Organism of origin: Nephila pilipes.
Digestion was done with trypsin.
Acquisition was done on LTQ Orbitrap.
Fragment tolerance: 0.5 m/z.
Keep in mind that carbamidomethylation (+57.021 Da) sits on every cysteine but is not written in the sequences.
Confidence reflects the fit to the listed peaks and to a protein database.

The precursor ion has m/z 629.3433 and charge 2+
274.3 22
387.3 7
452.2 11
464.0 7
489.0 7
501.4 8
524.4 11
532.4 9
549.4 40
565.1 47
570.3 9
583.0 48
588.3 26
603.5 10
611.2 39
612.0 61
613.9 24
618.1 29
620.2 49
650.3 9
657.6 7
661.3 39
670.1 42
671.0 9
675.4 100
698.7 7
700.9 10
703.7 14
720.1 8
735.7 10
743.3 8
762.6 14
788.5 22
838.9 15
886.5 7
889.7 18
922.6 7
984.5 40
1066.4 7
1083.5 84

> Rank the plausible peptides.
[Gln->pyro-Glu]-QVASTLSSNLVR [secure, 99%]

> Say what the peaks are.
274.3 (y2) | 387.3 (y3) | 452.2 (b5-H2O) | 489.0 (y9++) | 501.4 (y4) | 524.4 (y10++) | 570.3 (y5-H2O) | 588.3 (y5) | 620.2 (precursor-H2O++) | 657.6 (y6-H2O) | 670.1 (b7) | 671.0 (b7 13C) | 675.4 (y6) | 788.5 (y7) | 889.7 (y8) | 984.5 (b10) | 1066.4 (b11-NH3) | 1083.5 (b11)

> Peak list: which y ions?
y2, y3, y4, y5, y6, y7, y8, y9 and y10.

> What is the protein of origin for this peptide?
Aciniform spidroin 1A variant 1 (AcSp1A1, A0A8X6QUC5), residues 551 to 562.

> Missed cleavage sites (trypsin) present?
None present.

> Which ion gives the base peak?
The ion observed at m/z 675.4 is y6. It represents the last 6 residues (SSNLVR), charge 1+.